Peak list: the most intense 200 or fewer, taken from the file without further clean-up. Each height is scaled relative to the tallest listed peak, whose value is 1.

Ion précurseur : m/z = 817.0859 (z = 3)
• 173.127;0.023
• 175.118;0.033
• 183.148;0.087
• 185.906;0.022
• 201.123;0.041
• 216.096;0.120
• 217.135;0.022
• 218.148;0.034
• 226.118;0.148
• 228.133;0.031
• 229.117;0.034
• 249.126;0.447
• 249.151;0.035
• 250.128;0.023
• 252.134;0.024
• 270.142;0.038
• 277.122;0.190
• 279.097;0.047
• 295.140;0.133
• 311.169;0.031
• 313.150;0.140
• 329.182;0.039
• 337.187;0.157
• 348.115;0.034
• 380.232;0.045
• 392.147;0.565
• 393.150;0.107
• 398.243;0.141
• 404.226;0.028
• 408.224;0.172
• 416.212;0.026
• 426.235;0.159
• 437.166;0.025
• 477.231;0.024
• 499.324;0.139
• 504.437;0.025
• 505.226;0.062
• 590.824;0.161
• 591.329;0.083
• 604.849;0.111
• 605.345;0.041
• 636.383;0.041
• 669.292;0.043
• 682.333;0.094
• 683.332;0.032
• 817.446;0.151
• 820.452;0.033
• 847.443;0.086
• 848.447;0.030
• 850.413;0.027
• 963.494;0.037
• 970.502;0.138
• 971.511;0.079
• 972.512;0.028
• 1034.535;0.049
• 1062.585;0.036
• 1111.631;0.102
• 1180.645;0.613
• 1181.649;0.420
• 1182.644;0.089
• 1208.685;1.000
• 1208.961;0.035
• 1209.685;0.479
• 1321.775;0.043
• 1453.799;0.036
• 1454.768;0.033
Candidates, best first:
1. M(diox)LDLYSQISSVPIGYNHPALAK [possible, 40%]
Observed mass: 2448.236 Da
Annotation: y2-NH3 (201.123), SQ internal (216.096), y2 (218.148), LD internal (229.117), a2 (249.126), a2 isotope (250.128), b2 (277.122), SQI-H2O internal (311.169), SQI internal (329.182), b3 (392.147), b3 isotope (393.150), SQIS internal (416.212), y5 (499.324), b4 (505.226), y11^2 (590.824), y11^2 isotope (591.329), y6 (636.383), PIGYNH internal (682.333), PIGYNH internal isotope (683.332), y9 (970.502), y9 isotope (971.511), y9 2nd isotope (972.512), y11 (1180.645), y11 isotope (1181.649), y11 2nd isotope (1182.644), y14 (1453.799)

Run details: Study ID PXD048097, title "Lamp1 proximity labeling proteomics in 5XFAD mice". Origin (species): Mus musculus. Digested with trypsin. Fragment spectra were generated by HCD and measured on Q Exactive.